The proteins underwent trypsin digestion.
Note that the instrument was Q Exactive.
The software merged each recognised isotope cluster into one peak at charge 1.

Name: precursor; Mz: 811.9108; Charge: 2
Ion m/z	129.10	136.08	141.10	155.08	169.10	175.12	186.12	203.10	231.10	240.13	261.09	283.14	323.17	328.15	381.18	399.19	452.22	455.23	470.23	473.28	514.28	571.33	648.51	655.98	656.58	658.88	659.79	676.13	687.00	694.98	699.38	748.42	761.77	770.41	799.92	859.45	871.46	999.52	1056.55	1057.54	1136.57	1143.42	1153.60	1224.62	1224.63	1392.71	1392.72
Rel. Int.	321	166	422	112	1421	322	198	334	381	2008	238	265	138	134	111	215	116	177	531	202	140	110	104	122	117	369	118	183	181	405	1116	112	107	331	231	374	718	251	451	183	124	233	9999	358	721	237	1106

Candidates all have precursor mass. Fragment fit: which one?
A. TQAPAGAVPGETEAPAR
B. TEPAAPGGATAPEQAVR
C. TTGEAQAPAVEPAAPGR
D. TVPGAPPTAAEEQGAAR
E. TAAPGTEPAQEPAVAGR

TEPAAPGGATAPEQAVR, choice B.

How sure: secure, 99%
Ion assignments: y1 (175.12) | y4 (473.28) | y6 (699.38) | y7 (770.41) | y8 (871.46) | y10 (999.52) | y11 (1056.55) | y12 (1153.60) | y13 (1224.63) | y15 (1392.72) | b2 (231.10) | b3 (328.15) | b4 (399.19) | b5 (470.23) | y12-NH3 (1136.57) | b4-H2O (381.18) | b5-H2O (452.22) | a2 (203.10) | int(PA-CO) (141.10) | int(PG) (155.08) | int(PA) (169.10) | int(PAA) (240.13) | int(APGG) (283.14) | int(PGGATA) (455.23)